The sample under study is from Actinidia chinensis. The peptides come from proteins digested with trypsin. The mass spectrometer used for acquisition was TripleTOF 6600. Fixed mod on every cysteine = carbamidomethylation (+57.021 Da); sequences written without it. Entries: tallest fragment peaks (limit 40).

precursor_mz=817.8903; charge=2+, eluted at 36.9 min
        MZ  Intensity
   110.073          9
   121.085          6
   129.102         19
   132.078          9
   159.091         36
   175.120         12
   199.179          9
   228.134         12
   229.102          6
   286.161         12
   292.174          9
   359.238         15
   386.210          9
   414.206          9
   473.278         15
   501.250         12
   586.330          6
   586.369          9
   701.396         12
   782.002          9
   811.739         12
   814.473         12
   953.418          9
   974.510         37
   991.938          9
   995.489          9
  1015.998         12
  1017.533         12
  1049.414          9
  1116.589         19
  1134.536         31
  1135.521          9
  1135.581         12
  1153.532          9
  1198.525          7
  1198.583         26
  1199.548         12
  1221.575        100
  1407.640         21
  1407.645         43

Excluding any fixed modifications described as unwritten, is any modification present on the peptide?
No reportable modification.

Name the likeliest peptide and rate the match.
GAVWSCCLDINALR (prob. 99%)

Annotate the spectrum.
159.09: immonium W
175.12: y1
228.13: b3
359.24: y3
414.21: b4
473.28: y4
501.25: b5
586.37: y5
701.40: y6
814.47: y7
974.51: y8
1049.41: b9
1134.54: y9
1221.58: y10
1407.65: y11

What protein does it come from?
Serine-threonine kinase receptor-associated protein (CEY00_Acc22227, A0A2R6PSV5), residues 62 to 75; it is shared, with other genes numbering 1.

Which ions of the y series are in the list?
y1, y3, y4, y5, y6, y7, y8, y9, y10 and y11.